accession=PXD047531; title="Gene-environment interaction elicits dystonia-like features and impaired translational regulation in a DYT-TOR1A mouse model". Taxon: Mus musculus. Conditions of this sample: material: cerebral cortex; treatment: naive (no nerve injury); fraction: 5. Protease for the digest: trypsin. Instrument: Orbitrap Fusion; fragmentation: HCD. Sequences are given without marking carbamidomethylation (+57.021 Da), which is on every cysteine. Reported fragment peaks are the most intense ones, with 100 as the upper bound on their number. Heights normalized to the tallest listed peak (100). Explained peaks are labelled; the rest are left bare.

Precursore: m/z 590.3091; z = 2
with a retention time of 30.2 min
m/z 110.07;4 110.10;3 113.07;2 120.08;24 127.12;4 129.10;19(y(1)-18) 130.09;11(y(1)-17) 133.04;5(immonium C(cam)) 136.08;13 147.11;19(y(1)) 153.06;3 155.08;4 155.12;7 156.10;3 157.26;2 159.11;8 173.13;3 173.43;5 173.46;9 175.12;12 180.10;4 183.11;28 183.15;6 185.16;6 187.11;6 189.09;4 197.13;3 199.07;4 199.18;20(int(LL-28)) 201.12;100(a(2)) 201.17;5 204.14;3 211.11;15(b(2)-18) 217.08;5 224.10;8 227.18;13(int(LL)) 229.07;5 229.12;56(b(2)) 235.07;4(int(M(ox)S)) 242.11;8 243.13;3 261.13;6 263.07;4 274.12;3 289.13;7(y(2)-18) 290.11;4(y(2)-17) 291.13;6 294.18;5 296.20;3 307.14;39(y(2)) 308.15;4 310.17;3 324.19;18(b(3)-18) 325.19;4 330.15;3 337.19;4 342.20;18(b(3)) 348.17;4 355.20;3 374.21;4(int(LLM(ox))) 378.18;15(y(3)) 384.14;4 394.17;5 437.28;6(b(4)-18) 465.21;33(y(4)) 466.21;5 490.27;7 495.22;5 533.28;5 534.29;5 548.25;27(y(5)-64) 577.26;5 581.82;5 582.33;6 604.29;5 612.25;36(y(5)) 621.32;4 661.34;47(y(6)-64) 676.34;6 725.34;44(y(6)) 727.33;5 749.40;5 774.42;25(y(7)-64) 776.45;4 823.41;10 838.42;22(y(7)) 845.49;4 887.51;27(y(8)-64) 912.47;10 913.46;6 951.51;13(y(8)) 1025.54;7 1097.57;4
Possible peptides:
#1 EVLLLM(ox)SACK (confidence 99%)
Theoretical neutral mass: 1178.6039 Da; Bond coverage: 8 of 9; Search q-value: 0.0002; From protein: Synaptoporin (Synpr, Q8BGN8); Protein positions: 150-159; Taxon: Mus musculus; Observed mass: 1178.604 Da; Stretches of unproven order: E1-V2